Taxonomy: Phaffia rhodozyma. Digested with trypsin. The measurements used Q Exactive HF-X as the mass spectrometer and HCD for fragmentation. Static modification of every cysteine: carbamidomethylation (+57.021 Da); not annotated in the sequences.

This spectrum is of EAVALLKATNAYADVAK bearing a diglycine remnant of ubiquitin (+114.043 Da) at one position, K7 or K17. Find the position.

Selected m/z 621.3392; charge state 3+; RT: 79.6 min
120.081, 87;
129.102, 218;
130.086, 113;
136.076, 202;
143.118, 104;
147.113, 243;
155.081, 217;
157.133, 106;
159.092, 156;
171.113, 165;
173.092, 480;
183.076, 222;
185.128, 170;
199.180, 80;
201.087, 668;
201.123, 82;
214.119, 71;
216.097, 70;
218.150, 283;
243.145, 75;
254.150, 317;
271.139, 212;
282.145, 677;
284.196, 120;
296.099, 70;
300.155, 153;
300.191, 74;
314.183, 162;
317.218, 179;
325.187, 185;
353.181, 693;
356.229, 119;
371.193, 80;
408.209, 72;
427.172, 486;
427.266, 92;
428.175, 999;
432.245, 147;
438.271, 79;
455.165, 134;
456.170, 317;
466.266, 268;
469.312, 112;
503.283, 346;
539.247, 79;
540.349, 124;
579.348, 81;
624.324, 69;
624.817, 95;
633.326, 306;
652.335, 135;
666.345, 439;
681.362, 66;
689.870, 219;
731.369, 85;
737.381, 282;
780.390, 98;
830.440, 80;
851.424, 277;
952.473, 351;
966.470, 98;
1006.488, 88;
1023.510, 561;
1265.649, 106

Position of the modification: K7. Written out: EAVALLK[GG]ATNAYADVAK. ion(s): y6 at 666.345, y9 at 952.473 and y10 at 1023.510 | fits: K7 | does not fit: K17.

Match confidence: high
Ions assigned: 129.10 [y1-H2O] | 130.09 [y1-NH3] | 136.08 [imm. Y] | 143.12 [internal AV-CO] | 147.11 [y1] | 157.13 [internal AL-CO] | 171.11 [internal AV] | 173.09 [a2] | 183.08 [b2-H2O] | 185.13 [internal AL] | 201.09 [b2] | 201.12 [y2-NH3] | 216.10 [internal TN] | 218.15 [y2] | 282.15 [b3-H2O] | 284.20 [internal VAL] | 300.16 [b3] | 300.19 [y3-NH3] | 314.18 [internal K[GG]A] | 317.22 [y3] | 353.18 [b4-H2O] | 356.23 [internal LK[GG]] | 371.19 [b4] | 427.27 [internal LK[GG]A] | 432.25 [y4] | 466.27 [b5-H2O] | 469.31 [internal LLK[GG]] | 503.28 [y5] | 540.35 [internal ALLK[GG]] | 579.35 [b6-H2O] | 624.32 [y11-H2O++] | 624.82 [y11-NH3++] | 633.33 [y11++] | 666.35 [y6] | 681.36 [y12-NH3++] | 689.87 [y12++] | 737.38 [y7] | 851.42 [y8] | 952.47 [y9] | 1006.49 [y10-NH3] | 1023.51 [y10] | 1265.65 [y11]